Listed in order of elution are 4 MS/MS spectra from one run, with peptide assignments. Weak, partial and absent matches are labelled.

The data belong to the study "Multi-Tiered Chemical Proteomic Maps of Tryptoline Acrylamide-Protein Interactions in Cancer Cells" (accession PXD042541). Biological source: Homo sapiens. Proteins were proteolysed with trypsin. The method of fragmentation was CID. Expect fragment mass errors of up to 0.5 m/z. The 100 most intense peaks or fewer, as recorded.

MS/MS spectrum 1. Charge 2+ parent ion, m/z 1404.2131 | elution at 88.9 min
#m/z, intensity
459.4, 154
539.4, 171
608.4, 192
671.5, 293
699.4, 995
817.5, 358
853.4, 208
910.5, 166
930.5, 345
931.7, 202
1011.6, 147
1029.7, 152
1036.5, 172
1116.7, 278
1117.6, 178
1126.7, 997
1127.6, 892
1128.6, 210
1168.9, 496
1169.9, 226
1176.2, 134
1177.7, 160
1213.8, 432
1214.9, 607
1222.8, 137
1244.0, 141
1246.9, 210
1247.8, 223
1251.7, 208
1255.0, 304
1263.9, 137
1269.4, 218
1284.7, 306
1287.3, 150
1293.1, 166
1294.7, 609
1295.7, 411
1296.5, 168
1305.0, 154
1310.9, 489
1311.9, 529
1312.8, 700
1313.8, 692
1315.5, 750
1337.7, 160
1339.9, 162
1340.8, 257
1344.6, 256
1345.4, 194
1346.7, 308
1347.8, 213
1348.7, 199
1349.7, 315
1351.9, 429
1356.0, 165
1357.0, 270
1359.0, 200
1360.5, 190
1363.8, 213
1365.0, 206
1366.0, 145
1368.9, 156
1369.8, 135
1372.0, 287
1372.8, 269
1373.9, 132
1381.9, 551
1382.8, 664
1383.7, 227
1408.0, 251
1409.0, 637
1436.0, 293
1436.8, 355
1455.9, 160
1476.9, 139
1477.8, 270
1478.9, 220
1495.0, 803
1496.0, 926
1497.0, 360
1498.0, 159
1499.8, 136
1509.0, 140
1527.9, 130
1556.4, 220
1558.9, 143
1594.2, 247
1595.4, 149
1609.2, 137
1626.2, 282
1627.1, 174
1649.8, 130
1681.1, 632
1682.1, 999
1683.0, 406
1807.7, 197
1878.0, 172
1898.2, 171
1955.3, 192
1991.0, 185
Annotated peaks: 459.4 y4, 539.4 b2, 671.5 a3, 699.4 b3, 817.5 y7, 853.4 b5, 910.5 b6, 930.5 y8, 931.7 y8 iso1, 1011.6 b7, 1029.7 y9, 1116.7 y10, 1117.6 y10 iso1, 1126.7 b8, 1127.6 b8 iso1, 1213.8 b9 or y11, 1294.7 b10-H2O, 1295.7 b10-H2O iso1, 1310.9 y12, 1312.8 b10, 1313.8 b10 iso1, 1381.9 b11-H2O, 1408.0 y13, 1476.9 y14-H2O, 1495.0 y14, 1496.0 y14 iso1, 1681.1 y16
Best match: [TMTpro]-SFC[Carbamidomethyl]PGGTDSVSPPPSVITQENLGR with an M+1 precursor (high)

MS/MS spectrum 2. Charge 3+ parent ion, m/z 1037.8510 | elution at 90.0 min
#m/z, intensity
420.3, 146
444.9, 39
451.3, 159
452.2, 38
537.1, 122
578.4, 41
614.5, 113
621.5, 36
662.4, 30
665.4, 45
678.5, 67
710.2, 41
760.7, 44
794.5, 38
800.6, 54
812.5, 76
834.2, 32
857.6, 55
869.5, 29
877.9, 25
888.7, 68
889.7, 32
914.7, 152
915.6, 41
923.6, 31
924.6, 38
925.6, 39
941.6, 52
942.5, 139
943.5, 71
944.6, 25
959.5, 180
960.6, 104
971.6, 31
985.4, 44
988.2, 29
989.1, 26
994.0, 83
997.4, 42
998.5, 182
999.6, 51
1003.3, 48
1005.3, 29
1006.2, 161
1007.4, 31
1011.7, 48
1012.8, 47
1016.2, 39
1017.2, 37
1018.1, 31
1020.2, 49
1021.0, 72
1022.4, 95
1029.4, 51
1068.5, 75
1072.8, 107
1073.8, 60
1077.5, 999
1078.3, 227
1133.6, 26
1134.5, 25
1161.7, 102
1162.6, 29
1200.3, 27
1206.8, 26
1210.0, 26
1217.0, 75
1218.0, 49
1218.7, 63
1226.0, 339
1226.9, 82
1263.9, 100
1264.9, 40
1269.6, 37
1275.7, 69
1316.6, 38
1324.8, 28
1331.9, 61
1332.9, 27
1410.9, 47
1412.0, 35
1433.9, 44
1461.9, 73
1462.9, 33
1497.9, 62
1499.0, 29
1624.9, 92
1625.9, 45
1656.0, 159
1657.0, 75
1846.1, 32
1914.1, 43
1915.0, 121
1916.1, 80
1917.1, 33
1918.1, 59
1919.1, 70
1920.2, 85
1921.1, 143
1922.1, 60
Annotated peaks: 451.3 y1, 452.2 y1 iso1, 537.1 y8++, 621.5 y3, 662.4 b6, 678.5 y4, 834.2 y14++, 888.7 y6, 889.7 y6 iso1, 941.6 b9-H2O, 942.5 b9-NH3, 943.5 b9-NH3 iso1, 959.5 b9, 960.6 b9 iso1, 1072.8 y8, 1073.8 y8 iso1, 1077.5 y19++, 1226.0 y22++, 1331.9 y11, 1332.9 y11 iso1
Best match: MQNNSSPSISPNTSFTSDGSPSPLGGIK[TMTpro] (high)

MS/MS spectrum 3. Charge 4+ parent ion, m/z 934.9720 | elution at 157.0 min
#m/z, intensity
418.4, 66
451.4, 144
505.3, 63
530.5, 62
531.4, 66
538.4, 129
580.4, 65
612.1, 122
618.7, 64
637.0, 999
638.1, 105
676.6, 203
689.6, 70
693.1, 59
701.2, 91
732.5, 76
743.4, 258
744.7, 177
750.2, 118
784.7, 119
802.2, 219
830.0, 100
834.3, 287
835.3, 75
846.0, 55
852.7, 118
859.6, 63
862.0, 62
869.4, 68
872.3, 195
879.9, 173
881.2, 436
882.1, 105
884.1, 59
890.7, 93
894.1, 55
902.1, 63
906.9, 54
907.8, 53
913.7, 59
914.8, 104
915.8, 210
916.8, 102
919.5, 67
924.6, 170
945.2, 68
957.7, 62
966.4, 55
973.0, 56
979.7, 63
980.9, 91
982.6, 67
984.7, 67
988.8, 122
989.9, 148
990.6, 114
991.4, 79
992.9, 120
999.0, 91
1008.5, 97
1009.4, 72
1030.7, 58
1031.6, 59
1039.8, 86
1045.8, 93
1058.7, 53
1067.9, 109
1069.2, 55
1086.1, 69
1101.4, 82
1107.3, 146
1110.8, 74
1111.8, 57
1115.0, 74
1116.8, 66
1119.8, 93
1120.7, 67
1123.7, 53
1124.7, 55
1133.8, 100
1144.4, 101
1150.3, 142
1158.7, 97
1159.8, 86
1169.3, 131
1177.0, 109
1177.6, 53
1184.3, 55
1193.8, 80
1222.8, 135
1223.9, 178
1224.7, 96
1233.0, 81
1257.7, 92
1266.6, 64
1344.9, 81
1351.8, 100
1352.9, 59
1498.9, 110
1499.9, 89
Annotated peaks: 505.3 b2, 531.4 y4, 637.0 y8++, 701.2 y9++, 732.5 b4, 743.4 y6, 802.2 y11++, 852.7 y12++, 881.2 y13++, 924.6 y14++, 945.2 b13++, 988.8 b14++, 1039.8 y16++, 1067.9 b16++, 1119.8 y17++, 1123.7 b7, 1158.7 y7-NH3, 1159.8 y7-NH3 iso1, 1222.8 b8, 1223.9 b19-H2O++, 1233.0 b19++, 1257.7 y19++, 1351.8 b9, 1352.9 b9 iso1, 1498.9 b10, 1499.9 b10 iso1
Best match: [TMTpro]-ISNIFEDVEFC[Carbamidomethyl]VMSGTDSQPK[TMTpro]PDLENR with an M+1 precursor (fairly high)

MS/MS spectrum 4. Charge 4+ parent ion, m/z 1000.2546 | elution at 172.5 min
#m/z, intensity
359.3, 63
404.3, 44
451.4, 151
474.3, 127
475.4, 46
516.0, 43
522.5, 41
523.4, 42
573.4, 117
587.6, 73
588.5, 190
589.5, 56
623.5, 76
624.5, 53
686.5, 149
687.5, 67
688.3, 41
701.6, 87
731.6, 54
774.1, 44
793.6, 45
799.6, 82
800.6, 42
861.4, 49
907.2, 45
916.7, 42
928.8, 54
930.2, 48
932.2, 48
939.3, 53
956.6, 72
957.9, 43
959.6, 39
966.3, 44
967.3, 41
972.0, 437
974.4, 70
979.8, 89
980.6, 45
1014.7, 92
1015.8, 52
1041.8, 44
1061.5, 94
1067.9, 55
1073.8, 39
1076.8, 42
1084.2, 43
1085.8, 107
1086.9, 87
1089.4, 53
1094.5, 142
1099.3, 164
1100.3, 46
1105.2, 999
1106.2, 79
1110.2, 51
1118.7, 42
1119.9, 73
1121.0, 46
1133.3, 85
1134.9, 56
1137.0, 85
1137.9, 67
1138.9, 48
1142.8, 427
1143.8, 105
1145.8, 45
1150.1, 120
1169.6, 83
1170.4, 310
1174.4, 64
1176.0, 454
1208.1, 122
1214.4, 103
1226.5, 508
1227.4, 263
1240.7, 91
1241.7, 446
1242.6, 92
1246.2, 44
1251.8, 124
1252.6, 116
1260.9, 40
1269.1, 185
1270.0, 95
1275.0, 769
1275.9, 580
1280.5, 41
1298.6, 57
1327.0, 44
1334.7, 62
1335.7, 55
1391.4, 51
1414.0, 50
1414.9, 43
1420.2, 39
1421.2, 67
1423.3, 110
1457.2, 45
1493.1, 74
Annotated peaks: 359.3 y3, 474.3 y4, 475.4 y4 iso1, 523.4 b2, 573.4 y5, 686.5 y6, 687.5 y6 iso1, 799.6 y7, 800.6 y7 iso1, 1014.7 y9, 1015.8 y9 iso1, 1085.8 y10, 1086.9 y10 iso1, 1169.6 b18++, 1208.1 y32+++, 1226.5 b19++, 1391.4 b22++
Best match: [TMTpro]-AFISNLNEMNDYAGQHEVISENMASQIIVDLAR with an M+1 precursor (very low); or [TMTpro]-AFISNLN[Deamidated]EMNDYAGQHEVISENMASQIIVDLAR (very low); or [TMTpro]-AFISNLNEMN[Deamidated]DYAGQHEVISENMASQIIVDLAR (very low); or [TMTpro]-AFISN[Deamidated]LNEMNDYAGQHEVISENMASQIIVDLAR (very low)